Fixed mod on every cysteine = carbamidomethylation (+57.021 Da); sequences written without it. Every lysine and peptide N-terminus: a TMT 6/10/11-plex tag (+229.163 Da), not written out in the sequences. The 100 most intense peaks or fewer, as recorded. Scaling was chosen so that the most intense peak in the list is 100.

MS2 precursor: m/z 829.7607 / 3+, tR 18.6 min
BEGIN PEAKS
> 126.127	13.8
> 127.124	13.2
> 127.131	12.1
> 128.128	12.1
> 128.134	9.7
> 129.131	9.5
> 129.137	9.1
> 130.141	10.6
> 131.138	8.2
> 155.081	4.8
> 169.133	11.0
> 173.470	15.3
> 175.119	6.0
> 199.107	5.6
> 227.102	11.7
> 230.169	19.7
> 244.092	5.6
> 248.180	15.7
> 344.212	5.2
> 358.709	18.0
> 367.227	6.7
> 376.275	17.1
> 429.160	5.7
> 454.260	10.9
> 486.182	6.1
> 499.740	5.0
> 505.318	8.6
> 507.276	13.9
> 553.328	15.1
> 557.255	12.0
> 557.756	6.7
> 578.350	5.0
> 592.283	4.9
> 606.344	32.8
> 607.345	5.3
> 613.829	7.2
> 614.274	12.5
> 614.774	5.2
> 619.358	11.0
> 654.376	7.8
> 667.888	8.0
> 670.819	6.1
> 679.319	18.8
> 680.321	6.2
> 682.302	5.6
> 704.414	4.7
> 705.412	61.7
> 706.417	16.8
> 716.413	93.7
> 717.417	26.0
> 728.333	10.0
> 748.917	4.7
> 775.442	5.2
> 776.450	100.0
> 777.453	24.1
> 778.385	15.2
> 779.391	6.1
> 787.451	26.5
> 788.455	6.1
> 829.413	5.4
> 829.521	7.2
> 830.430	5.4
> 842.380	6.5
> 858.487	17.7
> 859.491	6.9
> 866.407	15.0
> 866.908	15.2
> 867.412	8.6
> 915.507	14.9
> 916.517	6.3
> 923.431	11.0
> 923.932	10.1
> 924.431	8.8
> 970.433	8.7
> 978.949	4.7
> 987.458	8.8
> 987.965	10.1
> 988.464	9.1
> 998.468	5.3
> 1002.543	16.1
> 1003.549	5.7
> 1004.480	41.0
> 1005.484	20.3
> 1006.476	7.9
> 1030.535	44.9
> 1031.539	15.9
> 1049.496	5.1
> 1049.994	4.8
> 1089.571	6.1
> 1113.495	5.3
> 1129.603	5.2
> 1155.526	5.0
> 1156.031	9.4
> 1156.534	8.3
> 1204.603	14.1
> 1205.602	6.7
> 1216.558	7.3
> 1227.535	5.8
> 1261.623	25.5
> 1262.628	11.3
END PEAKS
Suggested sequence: NYVVAPESDGPVN[Deamidated]GAAPNEK
Match probability: 99%
Calculated monoisotopic mass: 2486.2695 Da
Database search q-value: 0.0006
Taxon: Chaetomium thermophilum
Observed mass: 2486.260 Da
Order not shown by the fragments: P6-E7
Peaks accounted for: y1 376.275; y2 505.318; y3 619.358; y4 716.413; y4^2+ 358.709; y5 787.451; y6 858.487; y7 915.507; y8 1030.535; y9 1129.603; y10^2+ 613.829; b1 344.212; b2 507.276; b3 606.344; b4 705.412; b5 776.450; b7 1002.543; b8 1089.571; b9 1204.603; b10 1261.623; a3 578.350; int GP 155.081; int PE-28 199.107; int PE 227.102; int NE 244.092; int PESD 429.160; int PESDG 486.182; cleaved tag 230.169; tag reporter 126.127; tag reporter 127.124; tag reporter 127.131; tag reporter 128.128; tag reporter 128.134; tag reporter 129.131; tag reporter 129.137; tag reporter 130.141; tag reporter 131.138; b3 iso1 607.345; b4 iso1 706.417; y4 iso1 717.417; b5 iso1 777.453; y5 iso1 788.455; y6 iso1 859.491; y7 iso1 916.517; b7 iso1 1003.549; y8 iso1 1031.539; b9 iso1 1205.602; b10 iso1 1262.628

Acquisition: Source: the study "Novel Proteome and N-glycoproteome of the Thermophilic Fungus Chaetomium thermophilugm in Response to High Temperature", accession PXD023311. Biological source: Thermochaetoides thermophila. Sample details: strain: CGMCC 3.17990; material: mycelium; medium: CCM medium; time: 3 days growth; temperature: 30, 50 and 55 °C mixed in one TMT set; fraction: 3. The proteins underwent trypsin digestion. Acquired on Q Exactive Plus with HCD.